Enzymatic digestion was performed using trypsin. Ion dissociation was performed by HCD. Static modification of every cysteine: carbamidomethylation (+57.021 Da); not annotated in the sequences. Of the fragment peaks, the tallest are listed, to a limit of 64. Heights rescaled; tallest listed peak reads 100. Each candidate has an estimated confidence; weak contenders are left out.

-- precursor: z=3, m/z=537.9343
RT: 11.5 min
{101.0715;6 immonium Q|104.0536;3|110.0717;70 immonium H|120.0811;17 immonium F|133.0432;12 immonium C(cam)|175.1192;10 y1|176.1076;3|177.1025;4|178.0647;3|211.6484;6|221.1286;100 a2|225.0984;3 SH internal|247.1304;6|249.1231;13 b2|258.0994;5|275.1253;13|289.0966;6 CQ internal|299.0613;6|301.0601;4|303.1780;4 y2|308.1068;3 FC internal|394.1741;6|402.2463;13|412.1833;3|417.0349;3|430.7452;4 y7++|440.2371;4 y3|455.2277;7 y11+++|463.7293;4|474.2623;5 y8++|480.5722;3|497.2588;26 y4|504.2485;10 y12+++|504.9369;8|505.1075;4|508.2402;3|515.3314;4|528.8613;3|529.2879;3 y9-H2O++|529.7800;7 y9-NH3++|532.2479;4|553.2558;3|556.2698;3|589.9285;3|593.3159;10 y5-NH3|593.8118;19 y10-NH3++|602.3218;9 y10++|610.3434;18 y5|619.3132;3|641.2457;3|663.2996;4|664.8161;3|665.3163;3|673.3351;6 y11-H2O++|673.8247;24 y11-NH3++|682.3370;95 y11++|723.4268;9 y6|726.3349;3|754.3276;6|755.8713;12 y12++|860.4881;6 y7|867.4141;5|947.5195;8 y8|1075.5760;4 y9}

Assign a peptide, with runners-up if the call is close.
  TFCQQSHLIGHQR	0.99